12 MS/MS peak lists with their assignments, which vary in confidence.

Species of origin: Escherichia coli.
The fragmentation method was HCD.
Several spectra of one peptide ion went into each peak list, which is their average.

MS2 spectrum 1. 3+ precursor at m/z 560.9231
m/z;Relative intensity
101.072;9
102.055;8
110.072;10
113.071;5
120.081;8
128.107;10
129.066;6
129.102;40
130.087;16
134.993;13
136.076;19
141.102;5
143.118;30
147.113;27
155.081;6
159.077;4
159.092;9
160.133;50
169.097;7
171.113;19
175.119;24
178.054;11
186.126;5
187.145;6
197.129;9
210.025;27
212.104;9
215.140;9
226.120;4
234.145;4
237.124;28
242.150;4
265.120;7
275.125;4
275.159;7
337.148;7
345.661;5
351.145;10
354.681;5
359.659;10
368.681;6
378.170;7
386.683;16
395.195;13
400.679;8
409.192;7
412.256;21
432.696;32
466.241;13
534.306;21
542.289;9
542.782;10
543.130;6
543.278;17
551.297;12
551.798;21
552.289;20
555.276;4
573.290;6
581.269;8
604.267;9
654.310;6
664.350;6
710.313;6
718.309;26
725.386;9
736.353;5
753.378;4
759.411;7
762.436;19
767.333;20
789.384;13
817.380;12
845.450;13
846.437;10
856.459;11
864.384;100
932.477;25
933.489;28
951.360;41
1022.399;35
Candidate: WRNM(+15.99)NVPGEDQYR
Est. probability: 90%
Next best: W(+15.99)RNMNVPGEDQYR, 10%
The doubt is over which residue is modified.
Mods: oxidation on M4
Matched intensity: 30%
Bonds covered: 8 of 12
From protein: Alkyl hydroperoxide reductase subunit F (ahpF, P35340)
Location: 326-338
Order taken from the database: W1-M4, Q11-Y12
Peak annotations (top candidate): 175.12: y1+, 466.24: y3+, 581.27: y4+, 710.31: y5+, 767.33: y6+, 864.38: y7+, 432.70: y7++, 604.27: b4+, 718.31: b5+, 359.66: b5++, 817.38: b6+, 409.19: b6++, 654.31: b5-CH4SO+, 351.15: b5-NH3++, 753.38: b6-CH4SO+, 400.68: b6-NH3++, 789.38: a6+, 101.07: imm(Q), 102.06: imm(E), 136.08: imm(Y), 159.09: imm(W)

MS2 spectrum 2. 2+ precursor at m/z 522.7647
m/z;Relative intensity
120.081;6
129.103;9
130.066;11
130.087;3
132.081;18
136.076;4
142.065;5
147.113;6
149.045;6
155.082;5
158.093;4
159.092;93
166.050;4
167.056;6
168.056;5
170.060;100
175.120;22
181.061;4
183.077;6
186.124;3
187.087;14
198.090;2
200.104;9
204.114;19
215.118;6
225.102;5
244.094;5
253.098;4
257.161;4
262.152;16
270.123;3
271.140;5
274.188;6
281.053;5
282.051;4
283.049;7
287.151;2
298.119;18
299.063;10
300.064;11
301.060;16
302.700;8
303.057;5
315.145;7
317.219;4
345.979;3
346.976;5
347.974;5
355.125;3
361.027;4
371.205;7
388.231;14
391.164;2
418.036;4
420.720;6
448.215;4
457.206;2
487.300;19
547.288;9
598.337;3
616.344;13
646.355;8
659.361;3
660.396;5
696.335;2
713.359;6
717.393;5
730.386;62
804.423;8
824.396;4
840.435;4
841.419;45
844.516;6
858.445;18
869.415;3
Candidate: WQNEVNVR
Est. probability: 99%
Mods: none
Matched intensity: 45%
Bonds covered: 7 of 7
From protein: Formate acetyltransferase 1 (pflB, P09373)
Location: 20-27
Order taken from the database: none
Peak annotations: 175.12: y1+, 274.19: y2+, 388.23: y3+, 487.30: y4+, 616.34: y5+, 730.39: y6+, 858.45: y7+, 315.15: b2+, 158.09: y1-NH3+, 257.16: y2-NH3+, 371.21: y3-NH3+, 598.34: y5-H2O+, 713.36: y6-NH3+, 840.44: y7-H2O+, 841.42: y7-NH3+, 420.72: y7-H2O++, 298.12: b2-NH3+, 287.15: a2+, 244.09: int NE, 457.21: int NEVN, 159.09: imm(W)

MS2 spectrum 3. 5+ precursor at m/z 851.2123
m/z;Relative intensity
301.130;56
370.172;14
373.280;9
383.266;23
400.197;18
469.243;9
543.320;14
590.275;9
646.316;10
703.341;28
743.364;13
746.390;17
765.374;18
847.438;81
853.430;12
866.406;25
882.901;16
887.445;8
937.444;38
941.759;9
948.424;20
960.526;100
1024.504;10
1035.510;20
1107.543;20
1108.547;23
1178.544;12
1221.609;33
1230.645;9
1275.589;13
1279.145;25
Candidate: YHVDFEHLHIGEETGMIC(+57.02)VSRPTN(+0.98)PTGNVITDEELLK
Est. probability: 75%
Next best: YHVDFEHLHIGEETGMIC(+57.02)VSRPTNPTGN(+0.98)VITDEELLK, 15%
The doubt is over which residue is modified.
From protein: Valine--pyruvate aminotransferase (avtA, P09053)
Location: 167-203
Peak annotations (top candidate): 373.28: y3+, 746.39: y6+, 847.44: y7+, 960.53: y8+, 1230.65: y11+, 301.13: b2+, 400.20: b3+, 1178.54: b9+, 646.32: b10++, 882.90: b15++, 948.42: b16++, 370.17: int PTGN, 469.24: int PTGNV

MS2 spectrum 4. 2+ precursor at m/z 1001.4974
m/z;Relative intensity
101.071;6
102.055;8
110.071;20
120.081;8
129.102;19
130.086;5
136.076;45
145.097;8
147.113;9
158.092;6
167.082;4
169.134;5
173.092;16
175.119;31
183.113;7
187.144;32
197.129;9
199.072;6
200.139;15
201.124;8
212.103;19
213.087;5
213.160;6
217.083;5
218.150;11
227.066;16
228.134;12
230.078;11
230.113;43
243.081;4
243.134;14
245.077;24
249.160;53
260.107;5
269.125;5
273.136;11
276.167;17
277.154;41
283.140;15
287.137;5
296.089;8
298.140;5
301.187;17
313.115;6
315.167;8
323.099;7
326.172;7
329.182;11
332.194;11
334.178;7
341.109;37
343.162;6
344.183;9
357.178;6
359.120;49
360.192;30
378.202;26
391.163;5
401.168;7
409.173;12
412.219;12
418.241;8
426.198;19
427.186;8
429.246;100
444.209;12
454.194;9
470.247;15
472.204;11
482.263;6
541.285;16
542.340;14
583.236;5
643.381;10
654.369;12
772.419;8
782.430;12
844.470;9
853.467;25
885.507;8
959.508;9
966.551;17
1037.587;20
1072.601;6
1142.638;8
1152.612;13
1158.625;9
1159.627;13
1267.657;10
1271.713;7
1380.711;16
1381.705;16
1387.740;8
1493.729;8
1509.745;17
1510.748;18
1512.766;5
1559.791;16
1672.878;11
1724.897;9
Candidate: YITIEN(+0.98)N(+0.98)DALAQLAGHTR
Est. probability: 99%
Mods: deamidation on N6 and deamidation on N7
Matched intensity: 30%
Bonds covered: 12 of 17
From protein: Fumarate and nitrate reduction regulatory protein (fnr, P0A9E5)
Location: 230-247
Order taken from the database: Y1-I2, I4-N7, G15-H16
Peak annotations: 175.12: y1+, 276.17: y2+, 470.25: y4+, 541.29: y5+, 654.37: y6+, 782.43: y7+, 853.47: y8+, 966.55: y9+, 1037.59: y10+, 1152.61: y11+, 277.15: b2+, 378.20: b3+, 158.09: y1-NH3+, 360.19: b3-H2O+, 249.16: a2+, 326.17: int TIE-H2O, 344.18: int TIE, 101.07: imm(Q), 102.06: imm(E), 110.07: imm(H), 136.08: imm(Y)

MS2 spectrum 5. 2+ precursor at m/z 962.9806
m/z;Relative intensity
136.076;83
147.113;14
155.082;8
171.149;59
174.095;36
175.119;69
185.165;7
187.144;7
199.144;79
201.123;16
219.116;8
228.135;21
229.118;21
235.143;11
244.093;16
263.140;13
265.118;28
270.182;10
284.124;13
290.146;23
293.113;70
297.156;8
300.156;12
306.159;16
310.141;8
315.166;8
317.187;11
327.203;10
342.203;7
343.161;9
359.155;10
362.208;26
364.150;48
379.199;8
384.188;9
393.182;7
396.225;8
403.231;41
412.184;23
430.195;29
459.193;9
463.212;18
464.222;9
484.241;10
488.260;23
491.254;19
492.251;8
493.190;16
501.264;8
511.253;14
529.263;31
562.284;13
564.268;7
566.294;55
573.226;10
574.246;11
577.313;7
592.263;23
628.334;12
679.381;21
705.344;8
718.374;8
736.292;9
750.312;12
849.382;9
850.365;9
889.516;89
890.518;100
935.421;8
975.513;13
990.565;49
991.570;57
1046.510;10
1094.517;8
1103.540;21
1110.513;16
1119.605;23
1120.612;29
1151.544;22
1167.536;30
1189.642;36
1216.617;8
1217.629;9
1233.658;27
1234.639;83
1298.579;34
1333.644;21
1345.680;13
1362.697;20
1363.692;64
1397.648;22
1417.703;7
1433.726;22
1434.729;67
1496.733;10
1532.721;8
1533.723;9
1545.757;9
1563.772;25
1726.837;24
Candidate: VVYEAEN(+0.98)ETPLLYIDR
Est. probability: 99%
Mods: deamidation on N7
Matched intensity: 60%
Bonds covered: 13 of 15
From protein: 3-isopropylmalate dehydratase large subunit (leuC, P0A6A6)
Location: 14-29
Order taken from the database: P10-L11
Peak annotations: 175.12: y1+, 290.15: y2+, 403.23: y3+, 566.29: y4+, 679.38: y5+, 889.52: y7+, 990.57: y8+, 1119.61: y9+, 1234.64: y10+, 1363.69: y11+, 1434.73: y12+, 1563.77: y13+, 1726.84: y14+, 199.14: b2+, 362.21: b3+, 491.25: b4+, 562.28: b5+, 1216.62: y10-H2O+, 1345.68: y11-H2O+, 1417.70: y12-NH3+, 1545.76: y13-H2O+, 171.15: a2+, 201.12: int ID-CO, 229.12: int ID, 235.14: int VY-CO, 263.14: int VY, 265.12: int YE-CO, 293.11: int YE, 364.15: int YEA, 493.19: int YEAE, 136.08: imm(Y), 492.25: b4+ isotope, 890.52: y7+ isotope, 991.57: y8+ isotope, 1120.61: y9+ isotope, 1217.63: y10-H2O+ isotope

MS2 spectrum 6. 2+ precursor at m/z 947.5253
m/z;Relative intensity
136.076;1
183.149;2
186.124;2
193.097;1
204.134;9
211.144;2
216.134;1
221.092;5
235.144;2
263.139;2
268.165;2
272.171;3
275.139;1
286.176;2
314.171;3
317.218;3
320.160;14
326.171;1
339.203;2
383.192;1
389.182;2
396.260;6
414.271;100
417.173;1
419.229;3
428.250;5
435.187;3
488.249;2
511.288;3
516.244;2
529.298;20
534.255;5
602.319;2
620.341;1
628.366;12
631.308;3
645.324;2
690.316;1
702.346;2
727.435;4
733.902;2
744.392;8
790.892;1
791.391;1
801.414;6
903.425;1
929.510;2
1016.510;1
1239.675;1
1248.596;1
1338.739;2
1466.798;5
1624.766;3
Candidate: YVVSKPLSHEVVQPQLA
Est. probability: 90%
Mods: none
Matched intensity: 10%
Bonds covered: 4 of 16
From protein: Putative L,D-transpeptidase YafK (yafK, P0AA99)
Location: 221-237
Order taken from the database: Y1-V2, V3-V11, P14-A17
Peak annotations: 428.25: y4+, 263.14: b2+, 1239.68: b11+, 620.34: b11++, 1338.74: b12+, 1466.80: b13+, 733.90: b13++, 314.17: y3-NH3+, 602.32: y11-NH3++, 235.14: a2+, 136.08: imm(Y)

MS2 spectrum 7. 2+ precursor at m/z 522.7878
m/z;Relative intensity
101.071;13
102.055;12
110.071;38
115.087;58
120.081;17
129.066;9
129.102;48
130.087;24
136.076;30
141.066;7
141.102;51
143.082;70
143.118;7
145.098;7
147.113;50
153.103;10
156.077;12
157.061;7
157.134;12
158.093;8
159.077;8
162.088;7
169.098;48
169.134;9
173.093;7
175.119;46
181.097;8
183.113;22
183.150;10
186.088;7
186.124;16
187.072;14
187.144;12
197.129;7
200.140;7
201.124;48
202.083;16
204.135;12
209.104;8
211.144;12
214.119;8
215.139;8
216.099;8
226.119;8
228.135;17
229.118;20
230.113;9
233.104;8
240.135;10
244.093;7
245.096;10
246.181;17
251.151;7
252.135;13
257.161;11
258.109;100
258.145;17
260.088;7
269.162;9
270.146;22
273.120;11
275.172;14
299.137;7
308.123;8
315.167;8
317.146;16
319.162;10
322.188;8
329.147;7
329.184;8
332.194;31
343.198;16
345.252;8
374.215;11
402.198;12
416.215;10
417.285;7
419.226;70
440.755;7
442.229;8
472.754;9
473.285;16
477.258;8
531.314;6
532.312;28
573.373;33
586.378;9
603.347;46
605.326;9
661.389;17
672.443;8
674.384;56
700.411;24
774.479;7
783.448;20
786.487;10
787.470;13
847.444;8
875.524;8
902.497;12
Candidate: AADLAAISGQK
Est. probability: 99%
Mods: none
Matched intensity: 42%
Bonds covered: 9 of 10
From protein: Large ribosomal subunit protein uL5 (rplE, P62399)
Location: 54-64
Order taken from the database: none
Peak annotations: 147.11: y1+, 275.17: y2+, 332.19: y3+, 419.23: y4+, 532.31: y5+, 603.35: y6+, 674.38: y7+, 787.47: y8+, 902.50: y9+, 143.08: b2+, 258.11: b3+, 442.23: b5+, 129.10: y1-H2O+, 130.09: y1-NH3+, 257.16: y2-H2O+, 258.15: y2-NH3+, 315.17: y3-NH3+, 402.20: y4-NH3+, 329.18: y7-NH3++, 115.09: a2+, 230.11: a3+, 273.12: int SGQ, 343.20: int AAIS, 101.07: imm(Q)

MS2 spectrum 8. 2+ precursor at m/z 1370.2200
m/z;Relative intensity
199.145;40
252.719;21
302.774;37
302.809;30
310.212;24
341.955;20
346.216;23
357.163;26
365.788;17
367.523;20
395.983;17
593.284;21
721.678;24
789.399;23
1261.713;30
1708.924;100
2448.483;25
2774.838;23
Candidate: VVFSC(+57.02)PVLEPTGPLHTQFGYHIIK
Est. probability: 60%
Next best: other, 40%
Peak annotations: 1708.92: y15+, 199.15: b2+, 346.22: b3+, 593.28: b5+, 789.40: b7+, 310.21: int PVL, 357.16: int C(+57.02)PV

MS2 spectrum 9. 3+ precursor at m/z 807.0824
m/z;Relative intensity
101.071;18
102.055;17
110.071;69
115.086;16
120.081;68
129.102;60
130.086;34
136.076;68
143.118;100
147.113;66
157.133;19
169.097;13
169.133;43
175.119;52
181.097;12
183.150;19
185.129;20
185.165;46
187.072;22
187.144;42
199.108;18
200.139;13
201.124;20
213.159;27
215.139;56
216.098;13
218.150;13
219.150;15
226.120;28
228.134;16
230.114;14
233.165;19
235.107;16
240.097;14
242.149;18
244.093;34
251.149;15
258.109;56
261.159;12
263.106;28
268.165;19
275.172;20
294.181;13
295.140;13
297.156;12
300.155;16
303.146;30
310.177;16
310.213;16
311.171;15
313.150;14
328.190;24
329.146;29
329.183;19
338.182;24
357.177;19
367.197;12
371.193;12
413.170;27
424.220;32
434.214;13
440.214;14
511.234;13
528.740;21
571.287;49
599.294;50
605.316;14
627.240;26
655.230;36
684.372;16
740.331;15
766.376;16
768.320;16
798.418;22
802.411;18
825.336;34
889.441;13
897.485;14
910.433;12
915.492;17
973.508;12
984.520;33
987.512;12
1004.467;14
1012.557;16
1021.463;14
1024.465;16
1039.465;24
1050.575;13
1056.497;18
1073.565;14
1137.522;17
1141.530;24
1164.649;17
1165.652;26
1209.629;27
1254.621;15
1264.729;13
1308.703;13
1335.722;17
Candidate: AVPVC(+162.05)GHLGLTPQSVNIFGGYK
Est. probability: 99%
Mods: a hexose on C5
Matched intensity: 32%
Bonds covered: 11 of 21
From protein: 3-methyl-2-oxobutanoate hydroxymethyltransferase (panB, P31057)
Location: 130-151
Order taken from the database: A1-P3, V4-T11, P12-Q13
Peak annotations: 147.11: y1+, 310.18: y2+, 367.20: y3+, 424.22: y4+, 571.29: y5+, 684.37: y6+, 798.42: y7+, 897.49: y8+, 984.52: y9+, 1209.63: y11+, 605.32: y11++, 268.17: b3+, 129.10: y1-H2O+, 130.09: y1-NH3+, 802.41: b15-H2O++, 143.12: a2+, 295.14: int PQS-H2O, 313.15: int PQS, 101.07: imm(Q), 110.07: imm(H), 120.08: imm(F), 136.08: imm(Y)

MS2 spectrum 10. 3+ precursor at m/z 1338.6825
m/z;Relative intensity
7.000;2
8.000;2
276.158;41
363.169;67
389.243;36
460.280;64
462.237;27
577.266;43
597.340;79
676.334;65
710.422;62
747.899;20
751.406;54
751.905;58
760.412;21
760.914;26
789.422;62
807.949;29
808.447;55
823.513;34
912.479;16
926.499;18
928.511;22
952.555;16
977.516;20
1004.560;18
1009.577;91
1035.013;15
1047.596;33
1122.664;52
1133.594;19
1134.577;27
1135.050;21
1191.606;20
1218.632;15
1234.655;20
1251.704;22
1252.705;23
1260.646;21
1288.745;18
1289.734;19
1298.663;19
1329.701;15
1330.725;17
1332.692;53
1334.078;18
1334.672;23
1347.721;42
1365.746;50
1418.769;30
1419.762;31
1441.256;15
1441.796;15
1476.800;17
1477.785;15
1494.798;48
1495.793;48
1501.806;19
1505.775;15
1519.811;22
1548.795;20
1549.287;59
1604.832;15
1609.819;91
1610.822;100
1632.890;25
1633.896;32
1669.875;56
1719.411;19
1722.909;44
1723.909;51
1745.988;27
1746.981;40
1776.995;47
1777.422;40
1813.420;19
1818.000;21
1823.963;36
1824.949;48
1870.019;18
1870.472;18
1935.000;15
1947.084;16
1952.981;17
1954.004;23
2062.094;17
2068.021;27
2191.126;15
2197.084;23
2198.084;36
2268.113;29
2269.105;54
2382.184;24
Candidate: YAQVDVIKSETIATLLAEDETLDEN(+0.98)ELGEILHAIEK
Est. probability: 99%
Mods: deamidation on N25
Matched intensity: 71%
Bonds covered: 32 of 35
From protein: Polyribonucleotide nucleotidyltransferase (pnp, P05055)
Location: 267-302
Order taken from the database: Y1-A2, E24-N25, E35-K36
Peak annotations: 276.16: y2+, 389.24: y3+, 460.28: y4+, 597.34: y5+, 710.42: y6+, 823.51: y7+, 952.56: y8+, 1009.58: y9+, 1122.66: y10+, 1251.70: y11+, 1495.79: y13+, 1610.82: y14+, 1723.91: y15+, 1824.95: y16+, 1954.00: y17+, 1035.01: y18++, 2198.08: y19+, 2269.11: y20+, 1135.05: y20++, 2382.18: y21+, 1191.61: y21++, 1298.66: y23++, 1441.26: y26++, 1505.78: y27++, 1549.29: y28++, 1669.88: y30++, 1719.41: y31++, 1260.65: y34+++, 363.17: b3+, 462.24: b4+, 577.27: b5+, 676.33: b6+, 789.42: b7+, 1004.56: b9+, 1133.59: b10+, 1234.66: b11+, 1347.72: b12+, 1418.77: b13+, 1519.81: b14+, 760.41: b14++, 1632.89: b15+, 1745.99: b16+, 1813.42: b33++, 1477.79: y13-H2O+, 1604.83: y29-NH3++, 1329.70: b12-H2O+, 1330.73: b12-NH3+, 1501.81: b14-H2O+, 751.41: b14-H2O++, 751.91: b14-NH3++, 807.95: b15-H2O++, 808.45: b15-NH3++, 1332.69: prec-H2O+++, 760.91: b14++ isotope, 1252.71: y11+ isotope, 1419.76: b13+ isotope, 1633.90: b15+ isotope, 1746.98: b16+ isotope

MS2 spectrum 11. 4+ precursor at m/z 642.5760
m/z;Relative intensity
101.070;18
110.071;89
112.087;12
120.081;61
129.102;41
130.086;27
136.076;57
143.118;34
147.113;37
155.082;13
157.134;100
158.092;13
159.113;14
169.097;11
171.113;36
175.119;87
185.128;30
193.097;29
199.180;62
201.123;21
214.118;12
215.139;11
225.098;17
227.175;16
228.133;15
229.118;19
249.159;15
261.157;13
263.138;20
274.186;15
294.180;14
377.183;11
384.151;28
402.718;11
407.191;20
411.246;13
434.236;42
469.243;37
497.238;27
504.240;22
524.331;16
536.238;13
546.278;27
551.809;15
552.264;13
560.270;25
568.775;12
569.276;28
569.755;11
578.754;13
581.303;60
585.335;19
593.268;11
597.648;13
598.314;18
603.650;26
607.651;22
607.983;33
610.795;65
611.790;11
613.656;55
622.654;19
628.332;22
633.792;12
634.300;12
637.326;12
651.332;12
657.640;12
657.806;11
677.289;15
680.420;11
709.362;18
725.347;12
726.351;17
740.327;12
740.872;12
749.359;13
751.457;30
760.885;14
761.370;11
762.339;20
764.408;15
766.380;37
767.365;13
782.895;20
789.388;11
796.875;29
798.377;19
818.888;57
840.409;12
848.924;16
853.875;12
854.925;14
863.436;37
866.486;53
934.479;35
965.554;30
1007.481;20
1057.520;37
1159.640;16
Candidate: ALLDSHGLSYGM(+15.99)FGHVDAGVLHVR
Est. probability: 99%
Mods: oxidation on M12
Matched intensity: 29%
Bonds covered: 13 of 23
From protein: D-2-hydroxyglutarate dehydrogenase (ydiJ, P77748)
Location: 441-464
Order taken from the database: A1-L2, L3-H6, G7-Y10, G11-F13, G19-V20
Peak annotations: 175.12: y1+, 274.19: y2+, 411.25: y3+, 524.33: y4+, 680.42: y6+, 751.46: y7+, 866.49: y8+, 965.55: y9+, 551.81: y10++, 1159.64: y11+, 185.13: b2+, 637.33: b6+, 1057.52: b10+, 158.09: y1-NH3+, 157.13: a2+, 228.13: int AGV, 110.07: imm(H), 112.09: imm(R-NH3), 120.08: imm(F), 136.08: imm(Y)

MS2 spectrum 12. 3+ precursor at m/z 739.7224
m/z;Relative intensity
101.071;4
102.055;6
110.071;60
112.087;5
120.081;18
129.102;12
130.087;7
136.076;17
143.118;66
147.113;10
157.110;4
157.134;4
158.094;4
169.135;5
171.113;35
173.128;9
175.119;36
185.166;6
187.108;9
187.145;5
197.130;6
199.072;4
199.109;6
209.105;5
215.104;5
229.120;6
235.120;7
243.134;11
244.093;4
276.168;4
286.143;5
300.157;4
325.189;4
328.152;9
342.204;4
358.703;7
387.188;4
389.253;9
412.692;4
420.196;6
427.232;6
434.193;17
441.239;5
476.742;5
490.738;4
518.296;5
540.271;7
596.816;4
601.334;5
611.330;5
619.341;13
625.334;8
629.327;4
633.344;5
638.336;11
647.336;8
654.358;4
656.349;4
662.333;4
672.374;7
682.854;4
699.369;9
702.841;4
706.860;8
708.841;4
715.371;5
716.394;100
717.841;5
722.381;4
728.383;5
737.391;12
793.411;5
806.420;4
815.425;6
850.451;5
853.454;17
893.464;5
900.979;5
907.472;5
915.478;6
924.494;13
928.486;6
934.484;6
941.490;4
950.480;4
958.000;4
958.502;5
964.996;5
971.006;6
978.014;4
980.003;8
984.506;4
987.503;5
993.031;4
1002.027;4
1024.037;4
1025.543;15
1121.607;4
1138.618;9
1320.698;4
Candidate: AVESLSLELVLTAHPTEITR with a potassium ion in place of a proton (+37.956 Da); the site is not settled
Est. probability: 99%
From protein: Phosphoenolpyruvate carboxylase (ppc, P00864)
Location: 125-144
Peak annotations: 175.12: y1+, 276.17: y2+, 389.25: y3+, 518.30: y4+, 619.34: y5+, 716.39: y6+, 358.70: y6++, 853.45: y7+, 427.23: y7++, 924.49: y8+, 1025.54: y9+, 1138.62: y10+, 1024.04: y18++, 171.11: b2+, 300.16: b3+, 387.19: b4+, 850.45: b16++, 157.11: y1-H2O+, 158.09: y1-NH3+, 601.33: y5-H2O+, 699.37: y6-NH3+, 907.47: y8-NH3+, 1121.61: y10-NH3+, 143.12: a2+, 199.11: int PT, 209.11: int AH, 229.12: int VE, 235.12: int HP, 243.13: int EI, 328.15: int PTE, 441.24: int PTEI, 102.06: imm(E), 110.07: imm(H), 112.09: imm(R-NH3)